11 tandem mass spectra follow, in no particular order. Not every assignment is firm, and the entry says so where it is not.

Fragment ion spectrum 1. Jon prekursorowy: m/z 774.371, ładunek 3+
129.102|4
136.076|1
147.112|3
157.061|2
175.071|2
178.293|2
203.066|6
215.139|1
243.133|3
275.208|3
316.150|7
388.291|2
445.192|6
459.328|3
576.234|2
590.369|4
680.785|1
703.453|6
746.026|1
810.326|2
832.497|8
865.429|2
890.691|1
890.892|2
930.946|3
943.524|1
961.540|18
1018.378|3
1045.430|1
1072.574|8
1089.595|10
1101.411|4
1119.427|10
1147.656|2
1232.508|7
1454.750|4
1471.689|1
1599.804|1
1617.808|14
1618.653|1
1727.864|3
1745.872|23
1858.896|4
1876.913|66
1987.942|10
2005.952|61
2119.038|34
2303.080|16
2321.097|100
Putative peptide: SDLEMQYETLQEELMALKK + a sodium ion in place of a proton (+21.982 Da) (site open)
Confidence in the match: 90%
Source protein: Keratin, type I cytoskeletal 9 (KRT9, P35527)
What each peak is:
mz,ion
129.102,y1-H2O
136.076,Imm-Y
147.112,y1
175.071,a2
203.066,b2
215.139,int(TL)
243.133,int(LE)
275.208,y2
316.150,b3
388.291,y3
445.192,b4
459.328,y4
576.234,b5
590.369,y5
703.453,y6
832.497,y7
943.524,y8-H2O
961.540,y8
1018.378,b8
1072.574,y9-NH3
1089.595,y9
1101.411,b9-H2O
1119.427,b9
1232.508,b10
1454.750,y12
1599.804,y13-H2O
1617.808,y13
1618.653,b13
1727.864,y14-H2O
1745.872,y14
1858.896,y15-H2O
1876.913,y15
1987.942,y16-H2O
2005.952,y16
2119.038,y17
2321.097,p

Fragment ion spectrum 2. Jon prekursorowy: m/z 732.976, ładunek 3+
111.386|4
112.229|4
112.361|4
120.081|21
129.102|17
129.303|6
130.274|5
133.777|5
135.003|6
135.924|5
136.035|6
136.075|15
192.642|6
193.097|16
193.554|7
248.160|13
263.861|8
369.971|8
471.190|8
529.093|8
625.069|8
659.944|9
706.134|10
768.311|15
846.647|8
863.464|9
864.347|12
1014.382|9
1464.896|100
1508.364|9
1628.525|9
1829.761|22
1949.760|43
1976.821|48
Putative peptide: GYFNEELSEILSDPSDDTK and a calcium ion in place of two protons (+37.947 Da), position not fixed by the fragments
Confidence in the match: 35%
Lower-ranked matches: another sequence or form 65%
What each peak is:
mz,ion
120.081,Imm-F
129.102,y1-H2O
136.075,Imm-Y
193.097,a2
248.160,y2
864.347,y8
1829.761,y16
1949.760,b17
1976.821,y17

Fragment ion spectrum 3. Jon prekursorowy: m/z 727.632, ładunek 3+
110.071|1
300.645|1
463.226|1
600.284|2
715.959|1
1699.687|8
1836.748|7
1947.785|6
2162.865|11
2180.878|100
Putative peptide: no peptide assigned

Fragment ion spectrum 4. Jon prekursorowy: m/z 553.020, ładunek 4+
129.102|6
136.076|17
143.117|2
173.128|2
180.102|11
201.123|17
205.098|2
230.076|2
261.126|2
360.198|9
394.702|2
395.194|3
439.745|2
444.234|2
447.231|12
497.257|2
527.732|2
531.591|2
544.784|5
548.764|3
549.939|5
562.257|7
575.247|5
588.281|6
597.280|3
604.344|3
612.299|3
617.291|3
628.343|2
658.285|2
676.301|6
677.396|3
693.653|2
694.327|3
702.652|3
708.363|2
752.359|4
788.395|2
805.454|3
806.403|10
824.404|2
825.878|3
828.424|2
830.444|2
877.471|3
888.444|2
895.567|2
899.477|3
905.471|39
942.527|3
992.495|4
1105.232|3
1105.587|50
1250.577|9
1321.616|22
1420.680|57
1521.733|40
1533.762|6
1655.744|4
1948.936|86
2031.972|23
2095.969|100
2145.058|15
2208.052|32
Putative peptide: no peptide assigned

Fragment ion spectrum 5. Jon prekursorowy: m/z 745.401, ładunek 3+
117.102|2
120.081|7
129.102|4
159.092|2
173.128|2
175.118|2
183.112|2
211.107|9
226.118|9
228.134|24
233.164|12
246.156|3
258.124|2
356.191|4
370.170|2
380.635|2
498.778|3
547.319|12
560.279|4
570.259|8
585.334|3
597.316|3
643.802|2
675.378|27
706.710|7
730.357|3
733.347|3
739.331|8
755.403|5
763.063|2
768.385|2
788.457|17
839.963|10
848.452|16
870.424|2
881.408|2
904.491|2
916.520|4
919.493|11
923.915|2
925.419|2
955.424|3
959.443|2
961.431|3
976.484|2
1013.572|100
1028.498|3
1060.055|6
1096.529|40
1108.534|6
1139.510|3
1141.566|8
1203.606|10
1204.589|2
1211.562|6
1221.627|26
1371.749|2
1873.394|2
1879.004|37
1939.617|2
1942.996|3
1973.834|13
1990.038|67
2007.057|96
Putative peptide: VQQAELH[+57.0215]TGSLPQIQSTALR
Confidence in the match: 70%
Lower-ranked matches: another sequence or form 30%
What each peak is:
mz,ion
175.118,y1
211.107,b2-NH3
226.118,int(PQ)
228.134,b2
356.191,b3
498.778,y9-NH3++
547.319,y5
675.378,y6
788.457,y7
839.963,y15++
904.491,y16++
916.520,y8
1013.572,y9
1108.534,b10
1203.606,b11-H2O
1204.589,b11-NH3
1221.627,b11
1371.749,y13
1879.004,y17
1990.038,y18-NH3
2007.057,y18

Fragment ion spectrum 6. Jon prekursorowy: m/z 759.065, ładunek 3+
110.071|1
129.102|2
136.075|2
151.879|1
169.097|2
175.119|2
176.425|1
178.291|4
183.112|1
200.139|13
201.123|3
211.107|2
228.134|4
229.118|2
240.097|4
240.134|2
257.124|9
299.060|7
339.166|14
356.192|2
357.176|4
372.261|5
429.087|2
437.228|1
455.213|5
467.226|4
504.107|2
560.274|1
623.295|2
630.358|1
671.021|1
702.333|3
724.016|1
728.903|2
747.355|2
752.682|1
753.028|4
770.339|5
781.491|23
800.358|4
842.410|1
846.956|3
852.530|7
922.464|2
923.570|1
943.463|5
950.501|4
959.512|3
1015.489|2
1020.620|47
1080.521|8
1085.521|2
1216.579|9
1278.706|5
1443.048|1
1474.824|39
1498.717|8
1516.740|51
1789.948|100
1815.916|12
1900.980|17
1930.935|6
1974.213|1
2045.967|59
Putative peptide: EVQQPSMPVEEPAAPAQLPKK at M+1
Confidence in the match: 99%
Molecular formula: C100H164N26O32S
Share of listed intensity explained: 60%
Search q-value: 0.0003
Source protein: Hematopoietic lineage cell-specific protein (Hcls1, P49710)
What each peak is:
mz,ion
129.102,y1-H2O
169.097,int(PA)
200.139,int(VQ-CO)
201.123,a2
211.107,b2-H2O
228.134,int(VQ)
229.118,b2
240.134,int(PAA)
257.124,int(QQ)
339.166,b3-H2O
356.192,int(VQQ)
357.176,b3
372.261,y3
455.213,int(PVEE)
467.226,b4-H2O
728.903,y14-H2O++
781.491,y7
800.358,b7
846.956,y16++
852.530,y8
923.570,y9
950.501,y18-H2O++
959.512,y18++
1020.620,y10
1278.706,y12
1474.824,y14
1789.948,y17
1900.980,y18-NH3

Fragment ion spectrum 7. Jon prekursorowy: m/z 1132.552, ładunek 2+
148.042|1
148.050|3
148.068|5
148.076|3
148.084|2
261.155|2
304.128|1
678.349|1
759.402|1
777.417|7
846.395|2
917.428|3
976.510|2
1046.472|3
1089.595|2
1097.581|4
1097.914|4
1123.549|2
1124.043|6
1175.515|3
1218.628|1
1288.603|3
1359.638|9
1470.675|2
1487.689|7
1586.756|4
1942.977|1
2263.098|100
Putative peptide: ASYLDKVQALEEANNDLENK
Confidence in the match: 99%
Molecular formula: C96H154N26O37
Share of listed intensity explained: 34%
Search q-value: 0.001
Source protein: Keratin, type I cytoskeletal 9 (KRT9, P35527)
What each peak is:
mz,ion
261.155,y2
304.128,b3-H2O
678.349,b6
759.402,b7-H2O
777.417,b7
846.395,y7
917.428,y8
976.510,b9
1046.472,y9
1089.595,b10
1123.549,p-H2O++
1124.043,p-NH3++
1175.515,y10
1218.628,b11
1288.603,y11
1359.638,y12
1470.675,y13-NH3
1487.689,y13
1586.756,y14
1942.977,y17

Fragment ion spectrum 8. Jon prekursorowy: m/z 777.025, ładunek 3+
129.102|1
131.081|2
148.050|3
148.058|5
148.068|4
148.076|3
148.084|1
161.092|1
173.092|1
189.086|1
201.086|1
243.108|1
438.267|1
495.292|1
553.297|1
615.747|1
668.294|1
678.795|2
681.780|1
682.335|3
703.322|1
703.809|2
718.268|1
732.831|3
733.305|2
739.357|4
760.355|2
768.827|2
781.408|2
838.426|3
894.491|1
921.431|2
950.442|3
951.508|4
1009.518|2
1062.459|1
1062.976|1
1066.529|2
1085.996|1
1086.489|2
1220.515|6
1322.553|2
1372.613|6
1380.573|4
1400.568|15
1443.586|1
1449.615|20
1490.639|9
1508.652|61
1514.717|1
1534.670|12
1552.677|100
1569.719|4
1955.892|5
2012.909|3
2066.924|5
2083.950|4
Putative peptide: TSQNSELNNM[+15.9949]QDLVE[+57.0215]DYKK
Confidence in the match: 35%
Lower-ranked matches: [+57.0215]-TSQNSELNNM[+15.9949]QDLVEDYKK 25%; TSQNSELNNM[+15.9949]QD[+57.0215]LVEDYKK 10%; another sequence or form 30%
The site of the modification is ambiguous.
What each peak is for the first candidate:
mz,ion
129.102,y1-H2O
161.092,a2
189.086,b2
438.267,y3
553.297,y4
739.357,y5
838.426,y6
951.508,y7
1066.529,y8
1552.677,y12-NH3
1569.719,y12
2012.909,y16

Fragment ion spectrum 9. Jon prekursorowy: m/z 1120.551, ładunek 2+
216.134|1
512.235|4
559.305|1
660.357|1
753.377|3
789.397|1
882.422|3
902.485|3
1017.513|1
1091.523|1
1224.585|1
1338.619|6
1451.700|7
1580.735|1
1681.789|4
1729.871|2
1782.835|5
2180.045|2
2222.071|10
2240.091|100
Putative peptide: SKELTTEIDNNIEQISS[+27.9949]YK
Confidence in the match: 45%
Lower-ranked matches: SKELTTEIDNNIEQIS[+27.9949]SYK 45%
The site of the modification is ambiguous.
Source protein: Keratin, type I cytoskeletal 10 (KRT10, P13645)
What each peak is for the first candidate:
mz,ion
216.134,b2
512.235,y4
559.305,b5
660.357,b6
753.377,y6
789.397,b7
882.422,y7
902.485,b8
1017.513,b9
1091.523,y9-H2O
1338.619,y11
1451.700,y12
1580.735,y13
1681.789,y14
1782.835,y15
2240.091,p

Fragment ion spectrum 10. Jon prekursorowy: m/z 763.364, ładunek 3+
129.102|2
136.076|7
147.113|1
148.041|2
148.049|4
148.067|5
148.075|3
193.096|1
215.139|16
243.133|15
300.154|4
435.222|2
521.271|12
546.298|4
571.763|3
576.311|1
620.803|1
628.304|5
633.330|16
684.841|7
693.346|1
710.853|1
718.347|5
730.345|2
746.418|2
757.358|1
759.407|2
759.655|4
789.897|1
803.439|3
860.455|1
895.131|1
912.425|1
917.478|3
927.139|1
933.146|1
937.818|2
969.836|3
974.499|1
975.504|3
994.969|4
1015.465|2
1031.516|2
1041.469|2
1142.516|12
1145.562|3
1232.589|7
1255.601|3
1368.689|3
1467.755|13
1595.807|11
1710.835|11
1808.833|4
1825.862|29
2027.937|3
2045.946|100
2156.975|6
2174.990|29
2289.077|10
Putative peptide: IEGYDDQVLITEH[+57.0215]GDLGNSR
Confidence in the match: 60%
Lower-ranked matches: IEGYDDQVLITEHGD[+57.0215]LGNSR 10%; another sequence or form 30%
The site of the modification is ambiguous.
What each peak is for the first candidate:
mz,ion
136.076,Imm-Y
215.139,a2
243.133,b2
300.154,b3
546.298,y5
571.763,y10++
628.304,y11++
684.841,y12++
718.347,y7
757.358,p-H2O+++
789.897,y14-NH3++
912.425,y8
994.969,y17++
1015.465,b9-H2O
1041.469,y9
1142.516,y10
1255.601,y11
1368.689,y12
1467.755,y13
1595.807,y14
1710.835,y15
1808.833,y16-NH3
1825.862,y16
2027.937,y18-H2O
2045.946,y18
2156.975,y19-H2O
2174.990,y19

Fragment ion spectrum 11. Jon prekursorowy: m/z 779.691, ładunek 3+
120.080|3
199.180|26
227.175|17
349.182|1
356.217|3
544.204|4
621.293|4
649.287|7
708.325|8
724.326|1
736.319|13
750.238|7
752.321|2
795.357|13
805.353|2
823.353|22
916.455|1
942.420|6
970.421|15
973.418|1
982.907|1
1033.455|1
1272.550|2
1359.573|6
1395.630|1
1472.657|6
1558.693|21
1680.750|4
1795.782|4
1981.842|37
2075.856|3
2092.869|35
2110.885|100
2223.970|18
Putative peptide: LLEGEDAHLSS[+27.9949]SQFSSGSQSSR
Confidence in the match: 30%
Lower-ranked matches: LLEGEDAHLSSS[+27.9949]QFSSGSQSSR 30%; LLEGEDAHLSSSQFSSGS[+27.9949]QSSR 10%; LLEGEDAHLSSSQFS[+27.9949]SGSQSSR 5%; another sequence or form 25%
The site of the modification is ambiguous.
What each peak is for the first candidate:
mz,ion
120.080,Imm-F
199.180,a2
227.175,b2
349.182,y3
356.217,b3
621.293,y6
708.325,y7
795.357,y8
805.353,y15++
942.420,y9
982.907,y19-NH3++
1272.550,y12
1359.573,y13
1395.630,b13
1472.657,y14
1680.750,y16
1795.782,y17
1981.842,y19
2092.869,y20-H2O
2110.885,y20
2223.970,y21

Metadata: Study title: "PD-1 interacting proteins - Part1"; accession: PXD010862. Derived from Mus musculus. The study identifies proteins interacting with the coinhibitory receptor PD-1 in primary mouse CD4+ effector T cells by affinity purification of endogenously Twin-Strep-tagged PD-1 followed by mass spectrometry. Cells from PD-1-OST knock-in mice and from wild-type control mice were left unstimulated or treated with pervanadate for 2, 5 or 15 min, in three independent biological replicates. Cleavage enzyme: trypsin. The data come from Orbitrap Fusion Lumos. Multiply charged fragments may be listed at their singly charged m/z, since the data were charge-deconvoluted.